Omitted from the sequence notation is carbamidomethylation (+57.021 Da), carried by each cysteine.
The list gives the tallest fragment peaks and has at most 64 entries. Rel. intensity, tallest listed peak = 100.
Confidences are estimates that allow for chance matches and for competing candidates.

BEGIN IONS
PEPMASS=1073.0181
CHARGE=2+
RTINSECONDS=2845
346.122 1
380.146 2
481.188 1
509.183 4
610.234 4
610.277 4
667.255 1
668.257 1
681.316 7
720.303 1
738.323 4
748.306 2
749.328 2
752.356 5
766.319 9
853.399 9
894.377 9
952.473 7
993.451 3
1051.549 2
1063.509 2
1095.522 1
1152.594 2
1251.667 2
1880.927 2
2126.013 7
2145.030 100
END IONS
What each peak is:
m/z 610.28: y5
m/z 681.32: y6
m/z 752.36: y7
m/z 853.40: y8
m/z 952.47: y9
m/z 1051.55: y10
m/z 1152.59: y11
m/z 1251.67: y12
m/z 1880.93: y18
m/z 380.15: b3
m/z 509.18: b4
m/z 610.23: b5
m/z 667.26: b6
m/z 766.32: b7
m/z 894.38: b8
m/z 993.45: b9
m/z 748.31: b7-H2O
m/z 481.19: a4
m/z 2145.03: p
m/z 346.12: int. TDE
Proposed sequence: YTDETGVQVTVVTAADGQYK
Probability correct: 0.99
Modified residues: none; Chemical formula: C93H145N23O35; Theoretical neutral mass: 2144.0273 Da; Error: -2.7 ppm; Intensity explained: 90%; Bonds covered: 14 of 19; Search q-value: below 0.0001; Precursor neutral mass: 2144.022 Da; Residues the ladder does not order: Y1-T2, D16-K20

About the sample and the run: Protease: trypsin.